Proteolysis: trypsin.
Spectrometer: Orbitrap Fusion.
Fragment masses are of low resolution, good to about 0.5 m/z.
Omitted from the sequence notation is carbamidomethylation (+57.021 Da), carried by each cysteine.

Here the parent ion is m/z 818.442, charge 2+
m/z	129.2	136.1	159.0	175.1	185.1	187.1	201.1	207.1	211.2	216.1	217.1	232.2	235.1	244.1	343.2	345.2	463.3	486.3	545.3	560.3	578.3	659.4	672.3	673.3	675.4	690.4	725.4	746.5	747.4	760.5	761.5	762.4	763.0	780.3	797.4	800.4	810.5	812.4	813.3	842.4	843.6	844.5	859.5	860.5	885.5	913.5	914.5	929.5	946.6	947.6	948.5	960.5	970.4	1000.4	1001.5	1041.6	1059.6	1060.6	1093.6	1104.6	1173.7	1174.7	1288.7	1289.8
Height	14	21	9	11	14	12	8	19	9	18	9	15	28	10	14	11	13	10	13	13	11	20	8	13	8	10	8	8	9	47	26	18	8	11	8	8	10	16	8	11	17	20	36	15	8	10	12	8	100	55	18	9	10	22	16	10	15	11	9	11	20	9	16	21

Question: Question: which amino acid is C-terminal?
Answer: R, that is, arginine.

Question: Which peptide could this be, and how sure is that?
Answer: SFLDNLSVTNSIIGR, probability 0.99

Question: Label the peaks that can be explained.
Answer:
- y1, 175.1
- a2, 207.1
- y2, 232.2
- b2, 235.1
- y3, 345.2
- b4, 463.3
- y5, 545.3
- b5-NH3, 560.3
- y6, 659.4
- b6-H2O, 672.3
- b6-NH3, 673.3
- b6, 690.4
- y7, 760.5
- y7 13C, 761.5
- y8, 859.5
- y8 13C, 860.5
- y9-NH3, 929.5
- y9, 946.6
- y9 13C, 947.6
- b9-NH3, 960.5
- y10, 1059.6
- y10 13C, 1060.6
- y11, 1173.7
- y11 13C, 1174.7
- y12, 1288.7